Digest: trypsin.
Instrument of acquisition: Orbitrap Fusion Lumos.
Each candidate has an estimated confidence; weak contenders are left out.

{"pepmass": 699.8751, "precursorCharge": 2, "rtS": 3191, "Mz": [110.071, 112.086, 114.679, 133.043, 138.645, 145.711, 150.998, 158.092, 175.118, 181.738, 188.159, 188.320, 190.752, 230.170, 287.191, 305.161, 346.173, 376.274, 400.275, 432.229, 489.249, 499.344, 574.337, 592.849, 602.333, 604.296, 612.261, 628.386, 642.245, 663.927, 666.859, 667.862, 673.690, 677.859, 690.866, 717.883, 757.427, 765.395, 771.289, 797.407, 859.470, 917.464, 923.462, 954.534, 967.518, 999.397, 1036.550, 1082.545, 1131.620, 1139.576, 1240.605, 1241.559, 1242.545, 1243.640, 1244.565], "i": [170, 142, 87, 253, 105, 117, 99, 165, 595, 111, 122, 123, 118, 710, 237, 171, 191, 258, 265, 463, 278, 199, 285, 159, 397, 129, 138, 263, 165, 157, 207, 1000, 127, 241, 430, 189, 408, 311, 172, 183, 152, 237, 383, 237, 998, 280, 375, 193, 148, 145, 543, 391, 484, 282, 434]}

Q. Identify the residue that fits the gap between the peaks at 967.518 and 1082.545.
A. For a gap of 115.027, the match is aspartate (D), with residue mass 115.027.

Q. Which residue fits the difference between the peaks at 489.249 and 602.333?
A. Peak-to-peak difference 113.084; matches leucine or isoleucine (L/I), residue mass 113.084.

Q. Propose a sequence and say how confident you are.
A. [TMT6plex]-SDGIYTGLSTR, 0.99

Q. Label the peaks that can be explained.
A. {"112.086": "immonium R-NH3", "158.092": "y1-NH3+", "175.118": "y1+", "230.170": "intact tag", "346.173": "y3-NH3+", "432.229": "b2+", "489.249": "b3+", "574.337": "a4+", "602.333": "b4+", "690.866": "precursor-H2O++", "765.395": "b5+", "797.407": "y7+", "923.462": "b7+", "967.518": "y9+", "1036.550": "b8+", "1082.545": "y10+"}

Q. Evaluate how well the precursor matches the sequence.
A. Using the theoretical m/z of 699.8750, one obtains an error of +0.2 ppm.